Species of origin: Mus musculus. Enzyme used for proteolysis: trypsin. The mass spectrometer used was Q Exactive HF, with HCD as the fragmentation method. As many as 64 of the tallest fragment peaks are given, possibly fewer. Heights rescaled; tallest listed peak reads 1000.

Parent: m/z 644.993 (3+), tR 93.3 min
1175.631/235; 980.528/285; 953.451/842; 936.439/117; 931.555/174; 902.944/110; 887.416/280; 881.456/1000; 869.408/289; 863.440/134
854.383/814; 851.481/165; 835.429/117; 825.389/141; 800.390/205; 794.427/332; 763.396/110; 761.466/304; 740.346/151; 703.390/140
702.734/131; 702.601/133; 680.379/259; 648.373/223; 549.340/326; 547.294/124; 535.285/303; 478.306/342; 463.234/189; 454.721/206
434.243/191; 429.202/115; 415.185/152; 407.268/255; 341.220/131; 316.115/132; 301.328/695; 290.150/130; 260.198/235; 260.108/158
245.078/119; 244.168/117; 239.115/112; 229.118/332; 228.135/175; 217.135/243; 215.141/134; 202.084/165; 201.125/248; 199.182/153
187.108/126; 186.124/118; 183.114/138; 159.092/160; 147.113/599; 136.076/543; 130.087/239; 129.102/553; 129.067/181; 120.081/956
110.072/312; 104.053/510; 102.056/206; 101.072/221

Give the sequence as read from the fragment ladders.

With m/z 644.993 and charge 3+, the precursor has a neutral mass of 1931.957 Da.

Series: y; read from: C-terminus; start: water plus a proton (19.018):
y1 147.113: +128.095 = K
y2 260.198: +113.085 = L/I
y3 407.268: +147.070 = F
y4 478.306: +71.038 = A
y5 549.340: +71.034 = A
y6 680.379: +131.039 = M
y7 794.427: +114.048 = N
y8 881.456: +87.029 = S
y9 980.528: +99.072 = V
From the final y ion to the full peptide (MH+): 952.44 = a gap, left open

b series read N-terminus first; origin at a proton (1.007):
b ion 129.067: +128.060 = a gap that fits Q, or A + G (order open)
b ion 260.108: +131.041 = M
b ion 740.346: +480.238 = a gap, left open
b ion 854.383: +114.037 = N
b ion 953.451: +99.068 = V

The steps fix {128.060}M{480.238}NVVSNMAAFLK, where a mass stands for residues that they leave open. L = Leu or Ile.

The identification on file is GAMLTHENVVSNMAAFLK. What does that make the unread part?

Gap 128.060 -> GA (128.059)
Gap 480.238 -> LTHE (480.233)
Total: 1931.960 Da calculated, 1931.957 Da from the precursor.

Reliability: 99%
Assignments:
m/z 101.072: a2
m/z 102.056: Imm-E
m/z 104.053: Imm-M
m/z 110.072: Imm-H
m/z 120.081: Imm-F
m/z 129.067: b2
m/z 129.102: y1-H2O
m/z 130.087: y1-NH3
m/z 147.113: y1
m/z 187.108: internal-VS
m/z 202.084: internal-SN
m/z 215.141: internal-LT
m/z 239.115: internal-TH
m/z 260.108: b3
m/z 260.198: y2
m/z 290.150: internal-AAF
m/z 407.268: y3
m/z 478.306: y4
m/z 549.340: y5
m/z 680.379: y6
m/z 740.346: b7
m/z 794.427: y7
m/z 854.383: b8
m/z 863.440: y8-H2O
m/z 881.456: y8
m/z 902.944: y16^2+
m/z 936.439: b9-NH3
m/z 953.451: b9
m/z 980.528: y9
m/z 1175.631: y11-H2O